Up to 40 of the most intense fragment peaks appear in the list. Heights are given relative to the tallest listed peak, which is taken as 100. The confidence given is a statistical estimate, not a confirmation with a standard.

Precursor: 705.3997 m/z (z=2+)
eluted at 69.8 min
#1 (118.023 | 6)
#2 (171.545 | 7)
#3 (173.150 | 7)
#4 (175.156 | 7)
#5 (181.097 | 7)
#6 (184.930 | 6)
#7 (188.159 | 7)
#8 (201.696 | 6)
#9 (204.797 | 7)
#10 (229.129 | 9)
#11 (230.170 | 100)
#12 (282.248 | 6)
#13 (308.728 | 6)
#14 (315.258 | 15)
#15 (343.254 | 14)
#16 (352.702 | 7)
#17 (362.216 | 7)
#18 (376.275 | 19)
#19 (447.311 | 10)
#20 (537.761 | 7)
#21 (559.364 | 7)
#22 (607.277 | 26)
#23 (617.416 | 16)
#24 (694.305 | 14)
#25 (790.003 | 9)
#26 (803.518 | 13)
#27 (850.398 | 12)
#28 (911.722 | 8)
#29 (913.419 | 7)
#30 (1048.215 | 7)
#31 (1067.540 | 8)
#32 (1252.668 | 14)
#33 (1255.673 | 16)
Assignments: 376.275 is y(1) +K(+229.16) | 447.311 is y(2) +A | 617.416 is y(4) +GL | 803.518 is y(6) +SV | 1067.540 is y(8) +C(+45.99)D | 343.254 is b(1) +(+229.16)-I | 607.277 is b(3) +C(+45.99)D | 694.305 is b(4) +S | 850.398 is b(6) +VG | 315.258 is a(1) | 230.170 is cleaved tag
Matches:
- (+229.16)-IC(+45.99)DSVGLAK(+229.16): 0.99
Modified residues: a TMT 6/10/11-plex tag on the N-terminus, methylthio (MMTS) blocking on C2 and a TMT 6/10/11-plex tag on K9; Chemical formula: C55[13C]8H110N12[15N]2O17S2; Monoisotopic mass: 1408.7824 Da; Mass error: +1.7 ppm; Explained intensity: 59%; Bonds covered: 7 of 8; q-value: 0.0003; Protein match: DCC-interacting protein 13-alpha (APPL1, G1SRT1); Residues: 614-622; Taxon: Oryctolagus cuniculus

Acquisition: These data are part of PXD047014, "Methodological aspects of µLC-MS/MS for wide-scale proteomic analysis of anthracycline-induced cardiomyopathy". The origin of the sample is Oryctolagus cuniculus. Enzymatic digestion was performed using trypsin. Which instrument and fragmentation? Q Exactive and HCD.